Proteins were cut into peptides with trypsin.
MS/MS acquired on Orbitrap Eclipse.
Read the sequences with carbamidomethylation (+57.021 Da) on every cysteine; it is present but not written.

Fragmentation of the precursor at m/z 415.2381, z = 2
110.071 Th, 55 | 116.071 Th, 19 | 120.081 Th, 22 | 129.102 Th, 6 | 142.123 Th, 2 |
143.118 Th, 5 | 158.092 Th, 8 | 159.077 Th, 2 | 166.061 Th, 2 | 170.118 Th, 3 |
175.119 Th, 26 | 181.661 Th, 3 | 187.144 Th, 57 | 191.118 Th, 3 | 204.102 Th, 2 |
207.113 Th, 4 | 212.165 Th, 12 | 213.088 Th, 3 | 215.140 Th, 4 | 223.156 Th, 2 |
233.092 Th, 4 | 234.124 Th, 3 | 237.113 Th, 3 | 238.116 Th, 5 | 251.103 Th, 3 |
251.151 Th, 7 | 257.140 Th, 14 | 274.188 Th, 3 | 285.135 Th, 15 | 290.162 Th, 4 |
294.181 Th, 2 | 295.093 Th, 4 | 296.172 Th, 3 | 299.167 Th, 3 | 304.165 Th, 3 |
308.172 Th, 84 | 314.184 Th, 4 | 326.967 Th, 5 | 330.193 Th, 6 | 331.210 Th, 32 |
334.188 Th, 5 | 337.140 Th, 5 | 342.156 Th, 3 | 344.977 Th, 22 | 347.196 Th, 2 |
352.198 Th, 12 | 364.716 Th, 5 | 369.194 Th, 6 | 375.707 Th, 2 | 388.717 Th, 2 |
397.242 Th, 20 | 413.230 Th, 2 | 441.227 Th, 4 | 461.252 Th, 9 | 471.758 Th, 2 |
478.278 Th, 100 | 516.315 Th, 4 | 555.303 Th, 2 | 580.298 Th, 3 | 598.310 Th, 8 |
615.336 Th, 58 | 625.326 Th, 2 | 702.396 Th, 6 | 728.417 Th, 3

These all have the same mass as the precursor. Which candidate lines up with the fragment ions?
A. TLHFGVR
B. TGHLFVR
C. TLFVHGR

Answer: A

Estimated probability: 0.99
What each peak is:
110.071	imm(H)
120.081	imm(F)
158.092	y1-NH3
175.119	y1
187.144	a2
215.140	b2
223.156	int(LH-CO)
251.151	int(LH)
257.140	int(HF-CO)
274.188	y2
285.135	int(HF)
304.165	int(FGV)
308.172	y5 2+
314.184	y3-NH3
331.210	y3
334.188	b3-H2O
342.156	int(HFG)
352.198	b3
364.716	y6 2+
441.227	int(HFGV)
461.252	y4-NH3
478.278	y4
598.310	y5-NH3
615.336	y5
728.417	y6